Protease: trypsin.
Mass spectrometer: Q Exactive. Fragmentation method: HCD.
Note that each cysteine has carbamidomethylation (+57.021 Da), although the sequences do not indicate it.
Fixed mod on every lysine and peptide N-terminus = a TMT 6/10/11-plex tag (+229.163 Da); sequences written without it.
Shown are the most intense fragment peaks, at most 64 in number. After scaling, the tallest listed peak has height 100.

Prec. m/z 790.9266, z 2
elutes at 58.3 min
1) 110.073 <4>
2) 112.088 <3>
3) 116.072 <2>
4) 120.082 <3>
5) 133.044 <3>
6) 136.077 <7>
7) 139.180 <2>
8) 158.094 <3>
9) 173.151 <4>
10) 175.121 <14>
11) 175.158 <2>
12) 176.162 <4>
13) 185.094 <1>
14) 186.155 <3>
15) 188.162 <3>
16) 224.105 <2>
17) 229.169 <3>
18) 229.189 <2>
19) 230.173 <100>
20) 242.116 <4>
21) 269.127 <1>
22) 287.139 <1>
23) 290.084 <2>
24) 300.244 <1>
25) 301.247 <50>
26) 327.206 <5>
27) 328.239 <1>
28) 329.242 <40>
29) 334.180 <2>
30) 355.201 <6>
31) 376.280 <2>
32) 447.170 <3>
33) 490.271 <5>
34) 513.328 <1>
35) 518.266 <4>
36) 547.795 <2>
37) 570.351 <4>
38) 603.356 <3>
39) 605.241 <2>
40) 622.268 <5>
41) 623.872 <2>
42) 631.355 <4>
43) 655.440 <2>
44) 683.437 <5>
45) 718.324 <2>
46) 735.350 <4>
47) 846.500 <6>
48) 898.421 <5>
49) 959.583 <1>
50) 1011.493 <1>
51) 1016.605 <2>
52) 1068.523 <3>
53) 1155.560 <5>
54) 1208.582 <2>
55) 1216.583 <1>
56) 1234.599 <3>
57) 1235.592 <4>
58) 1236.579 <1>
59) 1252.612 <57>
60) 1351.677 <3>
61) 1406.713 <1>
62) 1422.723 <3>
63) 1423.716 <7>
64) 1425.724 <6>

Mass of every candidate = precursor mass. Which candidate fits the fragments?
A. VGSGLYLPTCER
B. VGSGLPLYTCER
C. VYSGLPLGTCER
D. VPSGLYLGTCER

Option D. Compare the matched b and y ions: 5 for A, 5 for B, 9 for C and 15 for D.

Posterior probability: 99%
Annotated peaks:
y1 175.121
y5 622.268
y6 735.350
y7 898.421
y8 1011.493
y9 1068.523
y10 1155.560
y11 1252.612
b1 329.242
b3 513.328
b4 570.351
b5 683.437
b6 846.500
b7 959.583
b8 1016.605
y1-NH3 158.094
y2-NH3 287.139
y3-NH3 447.170
y5-NH3 605.241
y6-NH3 718.324
y11-H2O 1234.599
y11-NH3 1235.592
a1 301.247
a5 655.440
internal PS 185.094
internal PSG-H2O 224.105
internal PSG 242.116
internal CE 290.084
internal GLY 334.180
internal PSGL 355.201
internal PSGLY 518.266
internal PSGLYL 631.355
R-NH3 immonium 112.088
C(cam) immonium 133.044
Y immonium 136.077
cleaved tag 230.173